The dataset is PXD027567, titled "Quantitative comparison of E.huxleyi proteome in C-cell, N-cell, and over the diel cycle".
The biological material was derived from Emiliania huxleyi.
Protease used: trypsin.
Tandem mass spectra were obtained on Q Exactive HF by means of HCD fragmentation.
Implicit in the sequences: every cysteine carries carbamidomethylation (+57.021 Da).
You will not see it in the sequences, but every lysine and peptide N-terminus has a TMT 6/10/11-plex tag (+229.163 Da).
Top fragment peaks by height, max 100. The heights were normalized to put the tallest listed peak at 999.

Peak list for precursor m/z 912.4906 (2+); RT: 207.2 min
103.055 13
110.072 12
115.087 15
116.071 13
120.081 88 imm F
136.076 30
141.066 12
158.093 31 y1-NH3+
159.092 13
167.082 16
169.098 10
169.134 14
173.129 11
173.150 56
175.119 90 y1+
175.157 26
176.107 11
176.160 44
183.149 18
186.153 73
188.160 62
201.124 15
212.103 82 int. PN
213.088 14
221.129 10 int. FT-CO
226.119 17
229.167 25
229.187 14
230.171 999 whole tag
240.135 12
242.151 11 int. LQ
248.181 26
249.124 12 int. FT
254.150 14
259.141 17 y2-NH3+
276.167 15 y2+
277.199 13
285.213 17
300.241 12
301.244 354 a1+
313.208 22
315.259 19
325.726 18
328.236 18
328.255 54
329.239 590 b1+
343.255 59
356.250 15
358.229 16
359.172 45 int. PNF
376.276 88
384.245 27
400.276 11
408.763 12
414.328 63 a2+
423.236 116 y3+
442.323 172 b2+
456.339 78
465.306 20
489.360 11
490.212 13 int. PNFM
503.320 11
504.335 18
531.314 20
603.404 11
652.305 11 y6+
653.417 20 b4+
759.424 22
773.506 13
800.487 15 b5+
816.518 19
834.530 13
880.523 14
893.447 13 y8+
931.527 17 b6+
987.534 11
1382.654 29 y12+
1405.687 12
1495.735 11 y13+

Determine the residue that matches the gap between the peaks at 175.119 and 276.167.
Peak-to-peak difference 101.048; matches threonine (T), residue mass 101.048.

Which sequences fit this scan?
VIPNFMLQGGDFTR (prob. 99%)

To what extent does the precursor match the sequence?
That is an error of +3.5 ppm, since the calculated m/z is 912.4874.

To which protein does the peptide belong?
Peptidyl-prolyl cis-trans isomerase (CYPB1, R1EU17), residues 82 to 95; the same sequence is also encoded elsewhere (other genes: 1).

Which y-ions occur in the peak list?
y1, y2, y3, y6, y8, y12 and y13.